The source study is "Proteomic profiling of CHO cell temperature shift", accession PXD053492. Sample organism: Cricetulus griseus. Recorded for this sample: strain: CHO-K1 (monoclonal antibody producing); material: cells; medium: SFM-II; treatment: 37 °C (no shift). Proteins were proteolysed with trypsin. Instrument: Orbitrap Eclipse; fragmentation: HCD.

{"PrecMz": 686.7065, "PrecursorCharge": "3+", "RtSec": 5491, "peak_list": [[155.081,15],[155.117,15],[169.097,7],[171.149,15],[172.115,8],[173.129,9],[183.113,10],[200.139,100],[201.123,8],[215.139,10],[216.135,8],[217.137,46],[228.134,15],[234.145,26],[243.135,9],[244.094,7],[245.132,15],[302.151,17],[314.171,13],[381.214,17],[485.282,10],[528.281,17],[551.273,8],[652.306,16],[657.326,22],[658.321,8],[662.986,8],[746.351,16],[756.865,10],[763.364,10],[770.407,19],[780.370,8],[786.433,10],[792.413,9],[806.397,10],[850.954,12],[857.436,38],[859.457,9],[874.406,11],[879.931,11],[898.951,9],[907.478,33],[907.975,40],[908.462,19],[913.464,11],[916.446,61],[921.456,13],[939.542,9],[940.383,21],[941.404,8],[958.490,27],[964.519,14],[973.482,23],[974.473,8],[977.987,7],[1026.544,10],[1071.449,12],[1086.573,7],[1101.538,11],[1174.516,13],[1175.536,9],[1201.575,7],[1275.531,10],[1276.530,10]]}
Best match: MLLESLHHGLDDVQPLIK
Probability correct: 60%
Not ruled out: none close
Assigned peaks: 217.137 -> a(2), 245.132 -> b(2), 786.433 -> y(14)(2+), 850.954 -> y(15)(2+), 907.478 -> y(16)(2+), 907.975 -> y(16)(2+)+i